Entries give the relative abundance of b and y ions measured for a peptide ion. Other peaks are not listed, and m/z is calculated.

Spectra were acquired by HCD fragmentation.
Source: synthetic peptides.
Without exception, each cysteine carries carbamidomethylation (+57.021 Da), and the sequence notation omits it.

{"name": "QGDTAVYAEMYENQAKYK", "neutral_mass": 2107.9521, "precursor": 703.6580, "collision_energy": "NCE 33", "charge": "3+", "x": [147.113, 186.087, 310.176, 402.162, 438.271, 509.308, 572.267, 587.782, 637.367, 652.303, 687.822, 751.410, 769.353, 818.887, 880.452, 1043.516, 1174.556, 1303.599, 1374.636], "rel_int": [46, 7, 50, 9, 22, 34, 9, 22, 7, 10, 38, 45, 43, 11, 61, 100, 53, 25, 26], "assignment": ["y1", "b2", "y2", "b4", "y3", "y4", "b6", "y9(2+)", "y5", "y10(2+)", "y11(2+)", "y6", "y12(2+)", "y13(2+)", "y7", "y8", "y9", "y10", "y11"]}

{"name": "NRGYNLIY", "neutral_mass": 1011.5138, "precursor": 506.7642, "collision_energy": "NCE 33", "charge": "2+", "x": [182.081, 271.151, 295.165, 303.143, 359.685, 491.236, 605.279, 718.363, 831.447], "rel_int": [26, 2, 5, 6, 5, 5, 63, 100, 18], "assignment": ["y1", "b2", "y2", "b5(2+)", "b6(2+)", "b4", "b5", "b6", "b7"]}

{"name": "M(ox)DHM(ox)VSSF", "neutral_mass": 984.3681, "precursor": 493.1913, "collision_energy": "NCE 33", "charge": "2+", "x": [166.086, 253.118, 274.086, 367.136, 400.129, 547.164, 646.232, 733.264, 820.296], "rel_int": [100, 36, 4, 5, 20, 36, 23, 11, 4], "assignment": ["y1", "y2", "b4(2+)", "b6(2+)", "b3", "b4", "b5", "b6", "b7"]}

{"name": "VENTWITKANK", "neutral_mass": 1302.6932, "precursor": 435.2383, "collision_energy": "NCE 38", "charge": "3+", "x": [147.113, 229.118, 261.156, 332.193, 460.288, 481.277, 561.336, 674.420, 860.499, 961.547], "rel_int": [47, 36, 44, 64, 44, 5, 100, 86, 32, 7], "assignment": ["y1", "b2", "y2", "y3", "y4", "y8(2+)", "y5", "y6", "y7", "y8"]}

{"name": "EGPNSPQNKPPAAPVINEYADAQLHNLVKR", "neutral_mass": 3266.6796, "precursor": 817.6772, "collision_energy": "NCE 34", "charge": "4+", "x": [175.119, 187.071, 284.124, 303.214, 383.738, 402.282, 440.280, 485.199, 515.366, 525.254, 539.828, 597.341, 609.299, 629.409, 632.860, 644.818, 660.694, 710.310, 714.391, 740.403, 742.878, 766.468, 772.753, 778.913, 824.353, 835.934, 856.442, 879.552, 892.476, 928.503, 942.010, 952.448, 957.514, 990.537, 1007.611, 1026.055, 1049.501, 1061.574, 1078.648, 1110.100, 1158.627, 1193.675, 1217.591, 1222.674, 1264.712, 1279.696, 1288.628, 1427.775, 1556.818, 1670.861, 1783.945, 1980.066], "rel_int": [71, 9, 7, 29, 14, 27, 8, 16, 23, 6, 43, 20, 3, 60, 27, 7, 30, 5, 53, 3, 3, 85, 41, 31, 5, 71, 6, 52, 80, 7, 23, 10, 5, 100, 35, 17, 3, 13, 55, 34, 81, 42, 5, 3, 51, 3, 15, 31, 10, 15, 6, 3], "assignment": ["y1", "b2", "b3", "y2", "y6(2+)", "y3", "y7(2+)", "b5", "y4", "b10(2+)", "y9(2+)", "y10(2+)", "b12(2+)", "y5", "y11(2+)", "b13(2+)", "y17(3+)", "b7", "y12(2+)", "y20(3+)", "b15(2+)", "y6", "y21(3+)", "y13(2+)", "b8", "y14(2+)", "b17(2+)", "y7", "y15(2+)", "y25(3+)", "y16(2+)", "b9", "y26(3+)", "y17(2+)", "y8", "y18(2+)", "b10", "y19(2+)", "y9", "y20(2+)", "y21(2+)", "y10", "b12", "y22(2+)", "y11", "y23(2+)", "b13", "y12", "y13", "y14", "y15", "y17"]}